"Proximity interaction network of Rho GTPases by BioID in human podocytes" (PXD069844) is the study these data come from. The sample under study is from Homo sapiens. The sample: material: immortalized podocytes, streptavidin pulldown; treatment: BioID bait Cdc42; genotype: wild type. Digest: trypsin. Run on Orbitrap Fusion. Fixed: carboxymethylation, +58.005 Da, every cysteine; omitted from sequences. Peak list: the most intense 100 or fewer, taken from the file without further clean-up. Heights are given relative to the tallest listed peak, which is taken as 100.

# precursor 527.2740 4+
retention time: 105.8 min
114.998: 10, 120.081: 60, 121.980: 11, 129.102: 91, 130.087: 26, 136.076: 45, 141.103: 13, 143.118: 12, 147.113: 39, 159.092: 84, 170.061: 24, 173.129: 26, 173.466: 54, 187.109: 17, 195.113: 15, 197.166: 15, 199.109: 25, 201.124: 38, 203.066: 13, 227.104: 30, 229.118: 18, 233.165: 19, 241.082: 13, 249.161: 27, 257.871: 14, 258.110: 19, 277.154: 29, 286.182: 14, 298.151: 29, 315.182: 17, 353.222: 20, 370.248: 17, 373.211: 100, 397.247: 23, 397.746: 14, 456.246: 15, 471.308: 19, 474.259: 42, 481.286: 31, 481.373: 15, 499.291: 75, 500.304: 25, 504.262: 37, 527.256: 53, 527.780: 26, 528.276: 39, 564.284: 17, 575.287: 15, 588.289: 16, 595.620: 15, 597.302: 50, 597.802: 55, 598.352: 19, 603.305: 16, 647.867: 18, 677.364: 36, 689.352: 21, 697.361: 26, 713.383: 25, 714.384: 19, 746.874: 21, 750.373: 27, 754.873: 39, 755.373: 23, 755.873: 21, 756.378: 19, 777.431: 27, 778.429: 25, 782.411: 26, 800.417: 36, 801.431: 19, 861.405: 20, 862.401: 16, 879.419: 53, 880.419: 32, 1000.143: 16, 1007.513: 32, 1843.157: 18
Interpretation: KLQEVDSLWKEFETPEK
Estimated probability: 99%
Calculated mass: 2105.0681 Da
Precursor error: -0.6 ppm
Explained intensity: 64%
Bond coverage: 13 of 16
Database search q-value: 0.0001
Taxon: Homo sapiens
Stretches of unproven order: K1-Q3, P15-E16
Fragment assignments:
120.081 Imm-F
129.102 y1-H2O
130.087 y1-NH3
147.113 y1
159.092 Imm-W
173.129 internal SL-CO
187.109 y3 2+
199.109 internal TP
201.124 internal SL
203.066 internal DS
227.104 internal PE
229.118 y4-NH3 2+
258.110 internal QE
315.182 internal WK
353.222 b3-NH3
370.248 b3
373.211 y3
456.246 y4-H2O
474.259 y4
481.286 b4-H2O
499.291 b4
504.262 y8 2+
588.289 y9-H2O 2+
597.302 y9 2+
597.802 y9 2+ iso1
598.352 b5
603.305 y5
697.361 y11 2+
713.383 b6
714.384 b6 iso1
750.373 y6
754.873 y12 2+
755.373 y12 2+ iso1
755.873 y12 2+ iso2
756.378 y12 2+ iso3
782.411 b7-H2O
800.417 b7
861.405 y7-H2O
862.401 y7-H2O iso1
879.419 y7
880.419 y7 iso1
1007.513 y8